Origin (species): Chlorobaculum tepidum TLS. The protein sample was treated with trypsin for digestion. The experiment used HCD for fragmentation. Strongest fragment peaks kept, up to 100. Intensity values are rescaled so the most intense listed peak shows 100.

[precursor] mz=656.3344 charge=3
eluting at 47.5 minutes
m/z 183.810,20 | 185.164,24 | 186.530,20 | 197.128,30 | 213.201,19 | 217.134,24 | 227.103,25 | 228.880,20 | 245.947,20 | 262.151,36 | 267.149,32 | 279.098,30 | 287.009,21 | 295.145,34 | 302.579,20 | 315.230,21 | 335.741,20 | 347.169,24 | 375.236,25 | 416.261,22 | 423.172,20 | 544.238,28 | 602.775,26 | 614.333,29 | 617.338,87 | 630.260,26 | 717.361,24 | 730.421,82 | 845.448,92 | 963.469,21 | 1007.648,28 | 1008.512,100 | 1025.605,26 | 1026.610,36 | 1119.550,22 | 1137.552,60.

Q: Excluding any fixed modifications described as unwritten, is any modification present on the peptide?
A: Modifications to report: none.

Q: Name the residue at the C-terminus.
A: R (arginine).

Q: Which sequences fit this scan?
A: QFLDGVGIEYDINQISR (confidence 99%)

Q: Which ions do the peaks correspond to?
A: y2 = 262.151 | y3 = 375.236 | y5 = 617.338 | y6 = 730.421 | y7 = 845.448 | y8 = 1008.512 | y9 = 1137.552 | b7 = 717.361 | y9-H2O = 1119.550 | b5-NH3 = 544.238 | internal YD = 279.098